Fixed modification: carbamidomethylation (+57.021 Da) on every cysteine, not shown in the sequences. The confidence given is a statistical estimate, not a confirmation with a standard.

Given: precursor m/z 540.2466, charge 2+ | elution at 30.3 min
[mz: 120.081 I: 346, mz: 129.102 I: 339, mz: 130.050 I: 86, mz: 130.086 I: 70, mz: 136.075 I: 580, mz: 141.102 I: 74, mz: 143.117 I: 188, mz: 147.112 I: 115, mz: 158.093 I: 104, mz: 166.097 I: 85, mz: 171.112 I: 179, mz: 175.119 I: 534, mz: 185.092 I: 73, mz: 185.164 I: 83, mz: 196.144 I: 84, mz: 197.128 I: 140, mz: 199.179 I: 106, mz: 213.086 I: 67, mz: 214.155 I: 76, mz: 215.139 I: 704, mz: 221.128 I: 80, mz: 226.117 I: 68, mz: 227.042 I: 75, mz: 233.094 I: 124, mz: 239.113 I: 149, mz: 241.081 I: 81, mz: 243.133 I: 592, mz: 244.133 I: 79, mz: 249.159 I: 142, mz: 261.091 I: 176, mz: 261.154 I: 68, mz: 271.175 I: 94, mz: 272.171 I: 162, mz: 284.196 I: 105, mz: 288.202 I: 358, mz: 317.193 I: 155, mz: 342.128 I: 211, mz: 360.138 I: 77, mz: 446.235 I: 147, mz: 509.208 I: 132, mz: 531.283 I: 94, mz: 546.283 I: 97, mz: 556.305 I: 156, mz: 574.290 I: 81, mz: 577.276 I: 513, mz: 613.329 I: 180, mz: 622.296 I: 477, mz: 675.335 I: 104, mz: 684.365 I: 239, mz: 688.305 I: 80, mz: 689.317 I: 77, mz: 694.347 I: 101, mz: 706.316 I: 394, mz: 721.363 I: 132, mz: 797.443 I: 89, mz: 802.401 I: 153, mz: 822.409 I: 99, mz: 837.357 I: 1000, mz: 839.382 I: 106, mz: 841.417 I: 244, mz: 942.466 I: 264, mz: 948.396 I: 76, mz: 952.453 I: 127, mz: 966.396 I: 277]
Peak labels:
175.12	y1+
317.19	y3+
446.24	y4+
577.28	y5+
706.32	y6+
837.36	y7+
966.40	y8+
243.13	b2+
158.09	y1-NH3+
688.31	y6-H2O+
948.40	y8-H2O+
215.14	a2+
Candidate: LEMEMEAAR
How sure: confident, 99%
Mods: none; Elemental formula: C43H74N12O16S2; Precursor error: -0.1 ppm; Bond coverage: 7 of 8; Organism: Homo sapiens; Precursor neutral mass: 1078.479 Da; Residues whose order the peaks leave open: none

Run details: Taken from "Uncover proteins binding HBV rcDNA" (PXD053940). In terms of species, the sample is from Homo sapiens. Experimental condition: strain: HepG2-NTCP-K7; material: cell extract; time: 5 min; extract: streptavidin bead pull-down, urea elution. Protease for the digest: trypsin. Run on Orbitrap Exploris 480, fragmented with HCD.